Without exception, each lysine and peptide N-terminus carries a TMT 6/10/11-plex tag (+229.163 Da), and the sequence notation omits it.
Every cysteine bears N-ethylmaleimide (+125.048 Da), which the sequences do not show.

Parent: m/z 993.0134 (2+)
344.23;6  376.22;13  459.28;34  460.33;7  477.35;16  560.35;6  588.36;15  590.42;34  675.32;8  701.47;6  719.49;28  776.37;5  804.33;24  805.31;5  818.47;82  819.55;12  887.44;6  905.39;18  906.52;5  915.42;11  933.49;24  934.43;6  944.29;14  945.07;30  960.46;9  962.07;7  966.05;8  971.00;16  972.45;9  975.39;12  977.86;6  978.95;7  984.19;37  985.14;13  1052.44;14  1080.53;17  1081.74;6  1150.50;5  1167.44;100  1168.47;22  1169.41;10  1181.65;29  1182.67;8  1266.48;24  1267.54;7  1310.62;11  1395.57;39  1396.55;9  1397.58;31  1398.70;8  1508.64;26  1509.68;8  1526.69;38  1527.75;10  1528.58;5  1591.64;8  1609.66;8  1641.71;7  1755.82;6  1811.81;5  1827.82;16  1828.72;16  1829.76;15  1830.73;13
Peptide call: NDESETFDVELTK
Probability: 99%
Other candidates: none
Chemical formula: C80[13C]8H139N17[15N]2O32 | Error: +4.0 ppm | Explained intensity: 77% | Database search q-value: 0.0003 | Protein: Multiple PDZ domain protein (Mpdz, Q8VBX6) | Organism: Mus musculus | Residues whose order the peaks leave open: none
Identified fragments:
344.23;6[b1]  376.22;13[y1]  459.28;34[b2]  460.33;7[none]  477.35;16[y2]  560.35;6[a3]  588.36;15[b3]  590.42;34[y3]  675.32;8[b4]  701.47;6[y4-18]  719.49;28[y4]  776.37;5[a5]  804.33;24[b5]  805.31;5[b5 M+1]  818.47;82[y5]  819.55;12[y5 M+1]  887.44;6[b6-18]  905.39;18[b6]  906.52;5[b6 M+1]  915.42;11[y6-18]  933.49;24[y6]  934.43;6[y6 M+1]  944.29;14[none]  945.07;30[none]  960.46;9[none]  962.07;7[none]  966.05;8[none]  971.00;16[none]  972.45;9[none]  975.39;12[none]  977.86;6[none]  978.95;7[none]  984.19;37[parent-18(2+)]  985.14;13[none]  1052.44;14[b7]  1080.53;17[y7]  1081.74;6[none]  1150.50;5[b8-17]  1167.44;100[b8]  1168.47;22[b8 M+1]  1169.41;10[none]  1181.65;29[y8]  1182.67;8[y8 M+1]  1266.48;24[b9]  1267.54;7[b9 M+1]  1310.62;11[y9]  1395.57;39[b10]  1396.55;9[b10 M+1]  1397.58;31[y10]  1398.70;8[y10 M+1]  1508.64;26[b11]  1509.68;8[none]  1526.69;38[y11]  1527.75;10[y11 M+1]  1528.58;5[none]  1591.64;8[b12-18]  1609.66;8[b12]  1641.71;7[y12]  1755.82;6[none]  1811.81;5[none]  1827.82;16[none]  1828.72;16[none]  1829.76;15[none]  1830.73;13[none]

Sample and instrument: Taxon: Mus musculus. The sample was digested using trypsin. Recorded with CID fragmentation (instrument: LTQ Orbitrap Velos). Fragment masses are of low resolution, good to about 0.5 m/z.